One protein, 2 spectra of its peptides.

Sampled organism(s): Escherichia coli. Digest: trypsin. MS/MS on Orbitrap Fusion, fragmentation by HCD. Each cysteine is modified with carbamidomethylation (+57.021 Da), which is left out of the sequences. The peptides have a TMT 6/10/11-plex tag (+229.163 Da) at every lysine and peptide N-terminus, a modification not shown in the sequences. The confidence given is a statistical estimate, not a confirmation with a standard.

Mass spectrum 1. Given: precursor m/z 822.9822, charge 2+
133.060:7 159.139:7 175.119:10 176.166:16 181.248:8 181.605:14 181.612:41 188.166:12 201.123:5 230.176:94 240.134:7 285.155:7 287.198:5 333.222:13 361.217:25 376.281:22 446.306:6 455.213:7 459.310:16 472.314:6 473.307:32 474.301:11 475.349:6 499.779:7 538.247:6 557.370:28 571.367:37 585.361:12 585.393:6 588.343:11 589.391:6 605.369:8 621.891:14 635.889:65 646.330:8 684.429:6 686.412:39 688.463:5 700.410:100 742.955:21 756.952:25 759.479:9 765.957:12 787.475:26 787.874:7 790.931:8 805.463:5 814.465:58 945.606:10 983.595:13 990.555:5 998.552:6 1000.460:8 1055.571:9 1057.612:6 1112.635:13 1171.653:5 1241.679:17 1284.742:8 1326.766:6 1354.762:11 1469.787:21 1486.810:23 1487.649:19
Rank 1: MLNKPVEELN
ID confidence: 99%
Runners-up: none
Assigned peaks:
mz,ion
133.060,y1+
1057.612,y7+
1171.653,y8+
1284.742,y9+
361.217,b1+
474.301,b2+
588.343,b3+
945.606,b4+
571.367,b6++
635.889,b7++
700.410,b8++
756.952,b9++
333.222,a1+
446.306,a2+
814.465,p-NH3++
585.393,internal LNK

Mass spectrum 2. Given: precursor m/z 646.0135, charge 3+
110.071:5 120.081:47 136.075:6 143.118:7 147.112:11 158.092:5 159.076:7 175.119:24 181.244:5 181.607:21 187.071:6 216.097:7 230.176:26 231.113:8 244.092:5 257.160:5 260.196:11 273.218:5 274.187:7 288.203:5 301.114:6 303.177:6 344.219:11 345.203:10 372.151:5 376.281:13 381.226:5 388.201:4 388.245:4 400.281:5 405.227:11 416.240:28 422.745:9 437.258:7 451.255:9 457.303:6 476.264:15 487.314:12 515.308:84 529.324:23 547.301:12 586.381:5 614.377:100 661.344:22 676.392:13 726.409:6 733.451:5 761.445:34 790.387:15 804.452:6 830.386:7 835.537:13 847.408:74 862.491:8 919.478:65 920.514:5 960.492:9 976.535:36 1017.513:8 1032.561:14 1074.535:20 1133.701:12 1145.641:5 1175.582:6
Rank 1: DAVVFTGGIGENAAMVR
ID confidence: 99%
Runners-up: none
Assigned peaks:
mz,ion
175.119,y1+
274.187,y2+
405.227,y3+
476.264,y4+
547.301,y5+
661.344,y6+
790.387,y7+
847.408,y8+
960.492,y9+
1017.513,y10+
1074.535,y11+
1175.582,y12+
614.377,b4+
761.445,b5+
862.491,b6+
976.535,b8+
158.092,y1-NH3+
257.160,y2-NH3+
388.201,y3-NH3+
830.386,y8-NH3+
159.076,internal TG
187.071,internal GE
216.097,internal TGG
244.092,internal EN
301.114,internal GEN
372.151,internal GENA
120.081,imm F

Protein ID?
Acetate kinase (ackA, P0A6A5).

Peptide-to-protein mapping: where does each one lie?
MLNKPVEELN (196-205), DAVVFTGGIGENAAMVR (326-342).

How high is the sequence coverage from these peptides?
Together they cover 27 out of 400 residues (7%).